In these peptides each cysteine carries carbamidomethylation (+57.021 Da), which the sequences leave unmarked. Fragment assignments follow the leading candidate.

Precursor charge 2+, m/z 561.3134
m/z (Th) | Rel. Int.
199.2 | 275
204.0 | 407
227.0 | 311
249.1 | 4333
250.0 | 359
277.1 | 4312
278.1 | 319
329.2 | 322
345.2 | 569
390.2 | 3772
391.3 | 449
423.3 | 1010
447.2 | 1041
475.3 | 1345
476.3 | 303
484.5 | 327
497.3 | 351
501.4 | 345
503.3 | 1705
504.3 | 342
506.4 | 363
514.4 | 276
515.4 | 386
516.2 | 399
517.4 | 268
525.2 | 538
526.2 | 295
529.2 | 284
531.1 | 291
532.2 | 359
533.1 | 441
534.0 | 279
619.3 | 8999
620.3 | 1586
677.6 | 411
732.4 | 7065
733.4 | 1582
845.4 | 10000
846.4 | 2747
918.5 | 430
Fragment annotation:
y2 204.0
y5 447.2
y7 619.3
y8 732.4
y9 845.4
y9²⁺ 423.3
b2 277.1
b3 390.2
b4 503.3
b9 918.5
a2 249.1
a4 475.3
b3+i 391.3
b4+i 504.3
y7+i 620.3
y8+i 733.4
y9+i 846.4
Assignment: YIIIGDSGVGK
Reliability: very strong
Formula: C51H84N12O16
Calculated mass: 1120.6128 Da
Error: -0.5 ppm
Matched intensity: 86%
From protein: Ras-related protein rab-2a (TCDM_14336, V5BBM5)
Neutral mass: 1120.612 Da
Stretches of unproven order: Y1-I2, G5-D6, S7-V9, G10-K11

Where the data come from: In terms of species, the sample is from Trypanosoma cruzi Dm28c. Protease used: trypsin. Spectrometer: LTQ Orbitrap XL ETD. Expect fragment mass errors of up to 0.5 m/z.